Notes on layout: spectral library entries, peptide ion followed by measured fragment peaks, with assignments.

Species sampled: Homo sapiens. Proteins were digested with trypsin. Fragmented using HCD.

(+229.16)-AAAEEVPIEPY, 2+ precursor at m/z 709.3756
116.071 4
120.081 18
133.061 4
136.076 22 Imm-Y
143.118 8
147.113 4
158.093 4
159.092 17
165.055 4
173.150 4
175.119 16
176.160 5
181.098 7
182.081 10 y1
183.149 28
199.109 6
209.092 10
211.144 16
213.088 4
217.064 4
227.066 4
227.103 4
227.907 4
227.922 4
228.135 6
230.170 77 tag ion
239.107 5
241.083 5
243.134 4
244.094 5
248.182 5
249.160 4
258.145 5
261.091 6
273.214 4 a1
279.134 66 y2
286.104 4
301.208 10 b1
306.076 6
317.204 8
323.102 4
330.113 4
340.186 10 internal PIE
372.244 9 b2
376.276 33
430.289 4
431.292 6
433.298 56
443.282 13 b3
463.311 6
505.316 10
544.333 6 a4
546.382 17
572.325 26 b4
621.375 6
673.372 18 a5
701.367 100 b5
715.458 6
772.443 17 a6
800.435 48 b6
878.445 4
993.503 4
1010.577 5 b8
1220.607 5
Certainty: 99%

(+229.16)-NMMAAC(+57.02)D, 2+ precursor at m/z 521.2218
110.071 6
115.087 5
116.017 11
133.043 72 Imm-C(cam)
136.076 5
155.082 3
156.066 5
171.022 3
173.092 2
175.119 8
201.087 2
204.033 3
204.080 5 internal AC(+57.02)-CO
207.077 3
213.033 2
215.048 5
224.133 3
230.171 15 tag ion
231.043 4
232.028 15
232.075 6 internal AC(+57.02)
241.082 4
249.052 20
259.038 3
259.093 2
260.022 2
273.176 6
274.160 6
274.179 8
276.065 13 y2-H2O
277.049 15
286.084 4
287.088 6
294.075 28 y2
304.094 4
305.098 7
316.219 4 a1
330.234 3
333.093 3
344.213 33 b1
358.229 14
374.215 5
376.098 3
376.276 6
384.104 4
402.114 9
447.259 17 a2
471.313 8
475.254 71 b2
475.343 5
503.256 4
578.300 18 a3
600.356 8
605.308 2
606.294 100 b3
632.301 5
649.337 19 a4
660.306 2 b4-NH3
676.346 2
677.331 92 b4
720.373 9 a5
729.398 7
748.369 18 b5
761.341 2
Certainty: 90%

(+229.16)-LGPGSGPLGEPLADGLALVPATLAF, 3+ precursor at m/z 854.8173
120.081 29 Imm-F
136.076 30
141.102 5
166.086 14 y1
169.097 16
175.119 5
183.149 22
185.129 5
187.072 4
211.144 18
215.140 6
227.103 4
227.908 7
227.923 5
230.170 11 tag ion
237.124 8 y2
242.150 9 internal GLA
252.135 26 internal PAT-H2O
270.145 26 internal PAT
282.182 12 internal PLA
286.140 5 internal DGL
312.190 7
340.700 7
343.255 10 b1
349.705 4
351.203 6
355.234 6 internal GLAL
357.177 8 internal LADG
365.218 9
376.276 7
383.229 6 internal PATL
397.209 23 internal PLGE
398.231 14
400.276 10 b2
426.272 5
436.256 5
454.230 11 internal PLADG
454.267 9 internal PATLA
470.263 5
483.284 5
539.319 6
547.807 9
554.351 6 b4
596.333 6
619.347 8 y6
638.349 8
641.382 12 b5
680.392 6 b6-H2O
695.336 4
698.404 53 b6
716.352 5
737.405 5
751.435 10
850.506 9
880.548 12 a8
908.541 27 b8
916.437 26
965.565 20 b9
1066.609 17 a10
1076.601 6 b10-H2O
1079.503 12
1093.604 4
1094.605 100 b10
1304.743 4 b12
Certainty: 99%

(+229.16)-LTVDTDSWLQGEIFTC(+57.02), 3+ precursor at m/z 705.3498
116.017 5
120.081 34 Imm-F
132.081 9
133.043 17 Imm-C(cam)
133.086 13
136.076 14
159.092 100 Imm-W
162.022 19
169.061 4 internal GE-H2O
169.097 5
175.119 8
179.049 70 y1
186.088 5 internal QG
187.072 5 internal GE
187.087 5
197.129 4
199.071 4
199.133 3
219.044 3
227.912 7
230.170 17 tag ion
242.150 8 internal LQ
243.135 3 internal EI
246.125 6 internal SW-CO
248.181 13
249.124 5 internal FT
262.086 4 y2-H2O
274.118 4 internal SW
280.096 30 y2
290.081 9
292.127 7
297.120 5 internal QGE-H2O
298.104 6
300.156 6 internal GEI
315.131 10 internal QGE
343.255 12 b1
365.181 3
376.276 12
409.155 9 y3-H2O
438.232 5
444.302 14 b2
525.271 3
543.371 12 b3
551.290 5
565.290 8
657.383 3
658.400 26 b4
728.418 3
742.430 4
759.450 7 b5
874.473 43 b6
933.509 7 a7
943.494 35 b7-H2O
961.506 45 b7
1018.523 3
1026.479 3
1030.530 4
1101.574 4
1119.589 10 a8
1129.577 10 b8-H2O
1131.607 6
1147.591 11 b8
1148.571 3
1260.665 8 b9
Certainty: 99%